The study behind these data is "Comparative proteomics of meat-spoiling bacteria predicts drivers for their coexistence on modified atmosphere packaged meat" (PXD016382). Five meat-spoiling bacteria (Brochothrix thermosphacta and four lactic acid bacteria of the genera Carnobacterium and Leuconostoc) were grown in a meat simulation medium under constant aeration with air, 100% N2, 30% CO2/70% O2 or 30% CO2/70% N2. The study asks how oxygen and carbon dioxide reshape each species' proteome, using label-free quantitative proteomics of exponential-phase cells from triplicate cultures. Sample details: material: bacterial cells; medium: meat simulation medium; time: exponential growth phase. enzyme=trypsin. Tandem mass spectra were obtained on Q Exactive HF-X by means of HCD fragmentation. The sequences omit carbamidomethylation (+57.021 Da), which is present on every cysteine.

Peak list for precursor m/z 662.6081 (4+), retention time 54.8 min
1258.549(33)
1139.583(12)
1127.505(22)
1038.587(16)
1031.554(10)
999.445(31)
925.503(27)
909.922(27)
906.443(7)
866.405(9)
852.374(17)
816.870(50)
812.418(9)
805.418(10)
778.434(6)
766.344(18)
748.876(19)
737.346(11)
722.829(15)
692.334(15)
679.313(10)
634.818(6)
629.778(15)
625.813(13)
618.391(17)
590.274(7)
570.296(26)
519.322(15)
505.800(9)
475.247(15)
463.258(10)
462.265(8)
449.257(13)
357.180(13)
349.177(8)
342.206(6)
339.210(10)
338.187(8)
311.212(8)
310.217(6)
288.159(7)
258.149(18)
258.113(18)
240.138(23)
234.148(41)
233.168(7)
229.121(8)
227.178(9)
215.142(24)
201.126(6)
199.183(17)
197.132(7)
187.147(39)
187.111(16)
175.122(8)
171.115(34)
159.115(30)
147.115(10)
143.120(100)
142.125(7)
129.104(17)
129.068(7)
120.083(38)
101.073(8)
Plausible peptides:
* LTLQHANFLILDEPTNHLDIDSK (prob. 0.99)
Chemical formula: C118H187N31O38; Error: +14.3 ppm; Cleavages seen: 12 of 22; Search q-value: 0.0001; Source protein: ABC transporter ATP-binding protein (CNY62_02695, A0A1D2L7Y9); Species: Brochothrix thermosphacta; Neutral mass: 2646.403 Da
Labelled peaks: y1 at 147.115 | y2 at 234.148 | y3 at 349.177 | y4 at 462.265 | y10 at 1139.583 | y10++ at 570.296 | y11++ at 634.818 | y12++ at 692.334 | y13++ at 748.876 | y14++ at 805.418 | b2 at 215.142 | b7 at 778.434 | b8 at 925.503 | b8++ at 463.258 | b9 at 1038.587 | y1-H2O at 129.104 | y11-H2O++ at 625.813 | b2-H2O at 197.132 | b3-H2O at 310.217 | a2 at 187.147 | int(ILD) at 342.206 | immonium Q at 101.073 | immonium F at 120.083